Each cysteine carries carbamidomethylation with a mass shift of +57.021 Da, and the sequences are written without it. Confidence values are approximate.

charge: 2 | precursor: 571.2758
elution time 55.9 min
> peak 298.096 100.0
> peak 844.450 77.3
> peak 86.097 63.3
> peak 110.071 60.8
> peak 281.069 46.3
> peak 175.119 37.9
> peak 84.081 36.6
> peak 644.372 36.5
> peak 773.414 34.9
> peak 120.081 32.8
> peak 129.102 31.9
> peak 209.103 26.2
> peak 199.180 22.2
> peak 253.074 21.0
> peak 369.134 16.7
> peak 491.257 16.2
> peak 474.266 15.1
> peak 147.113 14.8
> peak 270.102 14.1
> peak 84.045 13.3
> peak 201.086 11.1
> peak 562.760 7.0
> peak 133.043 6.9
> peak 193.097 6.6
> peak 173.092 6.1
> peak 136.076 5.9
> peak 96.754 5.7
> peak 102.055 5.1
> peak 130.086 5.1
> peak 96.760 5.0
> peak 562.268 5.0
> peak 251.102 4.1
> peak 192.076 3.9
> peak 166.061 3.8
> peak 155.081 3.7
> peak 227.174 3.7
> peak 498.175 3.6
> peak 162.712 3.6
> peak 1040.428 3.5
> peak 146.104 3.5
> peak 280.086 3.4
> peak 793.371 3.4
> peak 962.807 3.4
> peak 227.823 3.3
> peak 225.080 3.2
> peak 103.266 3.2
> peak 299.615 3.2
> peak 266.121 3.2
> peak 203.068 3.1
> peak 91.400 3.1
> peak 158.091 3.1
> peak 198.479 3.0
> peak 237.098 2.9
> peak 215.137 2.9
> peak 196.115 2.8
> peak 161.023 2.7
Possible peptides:
1) CHAEGLGIER (0.99)
Molecular formula: C46H76N16O16S
Monoisotopic mass: 1140.5346 Da
Precursor error: +2.1 ppm
Explained intensity: 65%
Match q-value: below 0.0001
Protein match: Calponin-homology (CH) domain-containing protein (TRIADDRAFT_62084, B3SCS9)
Measured neutral mass: 1140.537 Da
Ions assigned:
E-H2O immonium: 84.045
L/I immonium: 86.097
E immonium: 102.055
H immonium: 110.071
a1+: 133.043
y1-NH3+: 158.091
int AE-CO: 173.092
y1+: 175.119
int AE: 201.086
int HA: 209.103
a2+: 270.102
b2-H2O+: 280.086
b2+: 298.096
b3+: 369.134
y4+: 474.266
y9++: 491.257
b4+: 498.175
parent-H2O++: 562.268
parent-NH3++: 562.760
y6+: 644.372
y7+: 773.414
y8+: 844.450

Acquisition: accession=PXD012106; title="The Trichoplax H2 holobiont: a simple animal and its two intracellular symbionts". The sample was prepared from Trichoplax sp. H2. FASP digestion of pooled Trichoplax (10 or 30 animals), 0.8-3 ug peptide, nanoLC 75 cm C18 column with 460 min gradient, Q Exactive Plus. Proteolytic enzyme: trypsin. How were the ions fragmented? By HCD.